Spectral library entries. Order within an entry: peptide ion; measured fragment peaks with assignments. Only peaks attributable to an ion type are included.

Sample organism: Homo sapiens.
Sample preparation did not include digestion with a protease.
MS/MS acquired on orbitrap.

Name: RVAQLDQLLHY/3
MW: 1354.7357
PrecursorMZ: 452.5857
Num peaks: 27
136.08 15 imm Y
201.12 4 int LD-28
223.16 5 int LH-28
228.18 6 a2
229.12 7 int LD
244.09 12 int DQ
251.15 20 int LH
256.18 14 b2
299.22 12 a3
301.13 10 y2-18
319.14 58 y2
327.21 44 b3
357.18 11 int QLD
364.24 5 int LLH
427.28 37 a4
432.23 17 y3
438.25 9 b4-17
455.27 100 b4
540.36 19 a5
545.31 7 y4
551.33 12 b5-17
568.36 15 b5
656.34 15 y5-17
666.36 8 b6-17
683.39 27 b6
788.39 8 y6
811.44 7 b7
Estimated confidence: 0.99